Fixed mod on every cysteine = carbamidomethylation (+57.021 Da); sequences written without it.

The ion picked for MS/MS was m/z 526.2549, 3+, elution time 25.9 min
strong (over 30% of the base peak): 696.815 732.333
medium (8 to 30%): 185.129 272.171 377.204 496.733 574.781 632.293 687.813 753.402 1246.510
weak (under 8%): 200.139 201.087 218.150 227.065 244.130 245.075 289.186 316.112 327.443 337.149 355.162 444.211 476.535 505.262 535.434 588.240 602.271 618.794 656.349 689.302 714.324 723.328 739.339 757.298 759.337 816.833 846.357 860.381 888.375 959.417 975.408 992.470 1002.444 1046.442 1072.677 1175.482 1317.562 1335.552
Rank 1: IAEN[Deamidated]GVSERDSEAAK
Certainty: near certain
Formula: C63H105N19O28 | Error: +3.3 ppm | Share of listed intensity explained: 72% | Protein: Histone-lysine N-methyltransferase EHMT1 (EHMT1, Q9H9B1) | Protein positions: 91-105 | Observed mass: 1575.743 Da | Stretches of unproven order: G5-V6, S7-D10, S11-E12, A14-K15
Peak assignments:
m/z 185.129: b2
m/z 200.139: y2-H2O
m/z 201.087: AE internal
m/z 218.150: y2
m/z 227.065: EN[Deamidated]-H2O internal
m/z 244.130: y5-H2O^2
m/z 245.075: EN[Deamidated] internal
m/z 289.186: y3
m/z 316.112: AEN[Deamidated] internal
m/z 444.211: y8-H2O^2
m/z 496.733: y9^2
m/z 505.262: y5
m/z 574.781: y11^2
m/z 602.271: y6-H2O
m/z 632.293: y12^2
m/z 687.813: y13-H2O^2
m/z 696.815: y13^2
m/z 723.328: y14-H2O^2
m/z 732.333: y14^2
m/z 992.470: y9

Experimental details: Sample organism: Homo sapiens. Conditions of this sample: run type: fraction series; material: cell lysate tryptic digest; method: 2D SCX-RP UHPLC-MS/MS, short gradients; fraction: SCX 20 mM salt step. Proteins were cut into peptides with trypsin. Spectra were acquired by HCD fragmentation.